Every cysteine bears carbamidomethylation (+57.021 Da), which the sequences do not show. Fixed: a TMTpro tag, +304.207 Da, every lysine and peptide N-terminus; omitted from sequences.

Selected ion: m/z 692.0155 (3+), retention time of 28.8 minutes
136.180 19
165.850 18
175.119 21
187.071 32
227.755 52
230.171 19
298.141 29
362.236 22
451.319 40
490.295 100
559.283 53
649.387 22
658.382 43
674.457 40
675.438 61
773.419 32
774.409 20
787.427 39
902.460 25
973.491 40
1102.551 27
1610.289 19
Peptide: GGAPAEGEGAAETLPEASR
Match confidence: 99%
Error: -2.5 ppm; Bond coverage: 9 of 18; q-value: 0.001; Protein match: DNA (cytosine-5)-methyltransferase 3A (DNMT3A, Q9Y6K1); Location: 112-130; Organism: Homo sapiens
Annotation: y1 (175.119) | y5 (559.283) | y7 (773.419) | y8 (902.460) | b1 (362.236) | b3 (490.295) | b5 (658.382) | b6 (787.427) | b8 (973.491) | EG internal (187.071) | PAE internal (298.141)

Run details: The sample comes from Homo sapiens. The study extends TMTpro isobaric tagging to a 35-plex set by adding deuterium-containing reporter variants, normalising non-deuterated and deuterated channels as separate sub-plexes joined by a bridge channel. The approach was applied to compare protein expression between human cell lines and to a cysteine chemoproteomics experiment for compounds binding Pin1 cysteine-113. Sample details: material: cells. Protease: trypsin. Dissociation method: HCD.